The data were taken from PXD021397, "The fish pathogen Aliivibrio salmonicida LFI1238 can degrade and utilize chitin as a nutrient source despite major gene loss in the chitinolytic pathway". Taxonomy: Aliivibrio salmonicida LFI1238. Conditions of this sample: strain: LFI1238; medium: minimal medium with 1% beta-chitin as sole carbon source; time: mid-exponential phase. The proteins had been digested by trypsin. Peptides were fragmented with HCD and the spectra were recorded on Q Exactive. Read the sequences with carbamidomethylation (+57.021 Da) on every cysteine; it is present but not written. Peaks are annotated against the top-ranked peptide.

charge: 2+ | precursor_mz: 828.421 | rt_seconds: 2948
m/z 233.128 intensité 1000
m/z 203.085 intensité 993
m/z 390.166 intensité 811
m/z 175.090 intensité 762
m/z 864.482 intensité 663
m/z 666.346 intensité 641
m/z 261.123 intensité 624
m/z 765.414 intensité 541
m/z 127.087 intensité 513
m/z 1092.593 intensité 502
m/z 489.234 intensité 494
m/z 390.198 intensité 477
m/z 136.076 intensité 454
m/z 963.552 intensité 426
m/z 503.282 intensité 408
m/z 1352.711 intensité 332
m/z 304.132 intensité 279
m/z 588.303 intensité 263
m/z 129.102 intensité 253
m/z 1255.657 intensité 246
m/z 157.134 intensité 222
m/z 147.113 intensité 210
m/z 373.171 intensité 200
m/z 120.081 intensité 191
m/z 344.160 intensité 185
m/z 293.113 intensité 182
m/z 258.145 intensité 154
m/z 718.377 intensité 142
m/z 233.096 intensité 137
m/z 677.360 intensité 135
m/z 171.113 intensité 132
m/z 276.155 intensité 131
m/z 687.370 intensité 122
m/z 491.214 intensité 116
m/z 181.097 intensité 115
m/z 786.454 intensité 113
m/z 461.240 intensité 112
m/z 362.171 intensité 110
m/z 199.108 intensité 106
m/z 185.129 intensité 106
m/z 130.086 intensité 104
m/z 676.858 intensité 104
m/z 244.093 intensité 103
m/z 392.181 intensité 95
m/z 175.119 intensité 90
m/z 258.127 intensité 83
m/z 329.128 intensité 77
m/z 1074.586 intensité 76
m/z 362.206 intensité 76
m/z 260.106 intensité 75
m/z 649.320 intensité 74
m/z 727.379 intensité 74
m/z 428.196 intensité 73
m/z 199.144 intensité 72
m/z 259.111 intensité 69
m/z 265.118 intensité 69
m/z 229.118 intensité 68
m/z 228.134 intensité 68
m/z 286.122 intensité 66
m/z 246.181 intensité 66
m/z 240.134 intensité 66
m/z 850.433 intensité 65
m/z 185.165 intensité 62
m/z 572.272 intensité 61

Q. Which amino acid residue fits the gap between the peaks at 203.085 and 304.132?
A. For a gap of 101.047, the match is threonine (T), with residue mass 101.048.

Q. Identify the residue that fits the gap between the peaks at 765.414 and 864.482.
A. A gap of 99.068 fits valine (V), residue mass 99.068.

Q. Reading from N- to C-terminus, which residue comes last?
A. K (lysine).

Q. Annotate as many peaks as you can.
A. y1 +K (147.113), y2 +E (276.155), y3 +N (390.198), y4 +L (503.282), y5 +Y (666.346), y6 +V (765.414), y7 +V (864.482), y8 +V (963.552), y9 +E (1092.593), y10 +Y (1255.657), y11 +P (1352.711), y11++ (676.858), y12++ +T (727.379), b2 +AM (203.085), b3 +T (304.132), y1-H2O (129.102), y1-NH3 (130.086), y2-H2O (258.145), y3-NH3 (373.171), y5-NH3 (649.320), y9-H2O (1074.586), y12-H2O++ (718.377), b3-H2O (286.122), a2 (175.090), internal-TP-CO (171.113), internal-TP-H2O (181.097), internal-TP (199.108), internal-VV (199.144), internal-LN (228.134), internal-EV (229.118), internal-MT (233.096), internal-PY-CO (233.128), internal-NE (244.093), internal-PY (261.123), internal-YE-CO (265.118), internal-YE (293.113), internal-TPY-H2O (344.160), internal-TPY (362.171), internal-VVY (362.206), internal-PYE (390.166), internal-YEV (392.181), internal-PYEV (489.234), internal-TPYE (491.214), internal-PYEVV (588.303), internal-PYEVVV (687.370), Imm-Y (136.076), y11++ iso1 (677.360)

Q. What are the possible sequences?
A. AMTPYEVVVYLNEK
Confidence in the match: 99%

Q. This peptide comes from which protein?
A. Argininosuccinate synthase (argG, B6EMN8), residues 240 to 253.

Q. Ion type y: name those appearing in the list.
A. y1, y2, y3, y4, y5, y6, y7, y8, y9, y10, y11 and y12.

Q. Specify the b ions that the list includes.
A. b2 and b3.